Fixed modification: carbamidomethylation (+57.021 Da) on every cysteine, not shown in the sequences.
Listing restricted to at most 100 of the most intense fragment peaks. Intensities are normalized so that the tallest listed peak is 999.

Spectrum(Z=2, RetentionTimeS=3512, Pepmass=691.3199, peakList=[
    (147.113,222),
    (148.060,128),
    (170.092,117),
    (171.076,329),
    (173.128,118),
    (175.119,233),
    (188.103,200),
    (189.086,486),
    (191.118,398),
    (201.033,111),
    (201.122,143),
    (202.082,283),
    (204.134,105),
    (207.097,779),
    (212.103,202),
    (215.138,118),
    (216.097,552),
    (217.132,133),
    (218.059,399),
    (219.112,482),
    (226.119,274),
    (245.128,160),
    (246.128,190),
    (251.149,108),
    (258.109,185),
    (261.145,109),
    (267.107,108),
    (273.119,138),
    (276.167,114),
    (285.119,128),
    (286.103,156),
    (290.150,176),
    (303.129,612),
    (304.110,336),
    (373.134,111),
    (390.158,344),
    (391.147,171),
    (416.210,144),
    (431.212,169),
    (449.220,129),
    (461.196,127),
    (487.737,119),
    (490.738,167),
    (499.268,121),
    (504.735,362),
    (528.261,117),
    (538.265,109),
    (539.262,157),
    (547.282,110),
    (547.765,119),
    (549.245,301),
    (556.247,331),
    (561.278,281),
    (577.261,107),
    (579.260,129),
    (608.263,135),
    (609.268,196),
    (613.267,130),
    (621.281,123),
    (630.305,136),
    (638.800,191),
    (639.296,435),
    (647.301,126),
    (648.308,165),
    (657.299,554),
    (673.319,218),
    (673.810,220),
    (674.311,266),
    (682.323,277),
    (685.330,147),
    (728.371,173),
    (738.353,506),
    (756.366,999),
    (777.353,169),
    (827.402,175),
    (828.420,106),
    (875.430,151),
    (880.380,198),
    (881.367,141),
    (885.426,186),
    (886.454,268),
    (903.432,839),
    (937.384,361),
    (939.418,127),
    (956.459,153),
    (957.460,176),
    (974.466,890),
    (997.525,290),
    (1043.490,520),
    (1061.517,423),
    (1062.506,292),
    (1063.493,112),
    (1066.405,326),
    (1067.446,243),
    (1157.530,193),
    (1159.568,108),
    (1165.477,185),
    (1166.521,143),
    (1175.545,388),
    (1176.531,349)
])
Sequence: FAAEHTVFASNTS
Confidence in the match: firm, 99%
Elemental formula: C61H88N16O21 | Explained intensity: 53% | Observed mass: 1380.625 Da | Termini: one end was not made by the enzyme
Ions assigned:
ion	m/z
y2	207.10
b2	219.11
b3	290.15
b5	556.25
b6	657.30
b7	756.37
b8	903.43
b9	974.47
b9^2+	487.74
b10	1061.52
b11	1175.55
b12^2+	638.80
y2-H2O	189.09
y3-H2O	303.13
y3-NH3	304.11
y4-H2O	390.16
y4-NH3	391.15
y5-H2O	461.20
y6-H2O	608.26
y12-NH3^2+	609.27
b6-H2O	639.30
b7-H2O	738.35
b8-H2O	885.43
b9-H2O	956.46
b10-H2O	1043.49
b11-H2O	1157.53
a2	191.12
a7	728.37
prec-H2O^2+	682.32
int TV-CO	173.13
int NT-CO	188.10
int TV	201.12
int SN	202.08
int NT	216.10
int EH	267.11
int ASN	273.12
b9-H2O iso1	957.46

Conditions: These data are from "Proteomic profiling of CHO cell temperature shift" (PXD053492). The origin of the sample is Cricetulus griseus. Experimental condition: strain: CHO-K1 (monoclonal antibody producing); material: cells; medium: SFM-II; treatment: temperature shift to 31 °C. Proteins were digested with trypsin. The instrument in this experiment was Orbitrap Eclipse; ions were fragmented by HCD.